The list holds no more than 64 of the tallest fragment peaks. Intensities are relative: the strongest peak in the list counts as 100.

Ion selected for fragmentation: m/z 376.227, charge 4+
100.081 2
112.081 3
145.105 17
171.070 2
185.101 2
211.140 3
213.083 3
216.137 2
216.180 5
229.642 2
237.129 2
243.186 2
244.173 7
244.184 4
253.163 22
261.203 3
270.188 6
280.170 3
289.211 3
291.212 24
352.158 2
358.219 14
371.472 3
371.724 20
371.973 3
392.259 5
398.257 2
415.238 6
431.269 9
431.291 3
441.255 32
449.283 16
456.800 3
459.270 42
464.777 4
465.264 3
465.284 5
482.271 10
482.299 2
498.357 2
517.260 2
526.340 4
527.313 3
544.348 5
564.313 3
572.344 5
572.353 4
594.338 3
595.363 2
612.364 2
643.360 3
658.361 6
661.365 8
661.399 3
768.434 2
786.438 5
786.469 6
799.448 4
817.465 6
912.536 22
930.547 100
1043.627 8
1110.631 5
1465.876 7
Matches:
1) (+144.10)-VNTLIRPDGTK(+144.10) (99%)
Calculated mass: 1500.8868 Da
Intensity explained: 67%
Labelled peaks:
100.081 2 ?
112.081 3 ?
145.105 17 ?
171.070 2 ?
185.101 2 ?
211.140 3 ?
213.083 3 ?
216.137 2 y3-H2O++
216.180 5 a1
229.642 2 ?
237.129 2 ?
243.186 2 ?
244.173 7 ?
244.184 4 ?
253.163 22 ?
261.203 3 ?
270.188 6 ?
280.170 3 ?
289.211 3 ?
291.212 24 y1
352.158 2 ?
358.219 14 b2
371.472 3 ?
371.724 20 parent-H2O++++
371.973 3 parent-NH3++++
392.259 5 y2
398.257 2 ?
415.238 6 ?
431.269 9 a3
431.291 3 ?
441.255 32 b3-H2O
449.283 16 y3
456.800 3 ?
459.270 42 b3
464.777 4 ?
465.264 3 ?
465.284 5 ?
482.271 10 internal IRPD
482.299 2 ?
498.357 2 ?
517.260 2 ?
526.340 4 ?
527.313 3 b8++
544.348 5 ?
564.313 3 y4
572.344 5 ?
572.353 4 b4
594.338 3 ?
595.363 2 ?
612.364 2 ?
643.360 3 y5-H2O
658.361 6 ?
661.365 8 y5
661.399 3 ?
768.434 2 ?
786.438 5 ?
786.469 6 ?
799.448 4 y6-H2O
817.465 6 y6
912.536 22 y7-H2O
930.547 100 y7
1043.627 8 y8
1110.631 5 b9
1465.876 7 ?

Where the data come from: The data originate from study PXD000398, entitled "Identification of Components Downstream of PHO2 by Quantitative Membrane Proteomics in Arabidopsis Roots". Species: Arabidopsis thaliana. Proteins were proteolysed with trypsin. Measured on TripleTOF 5600.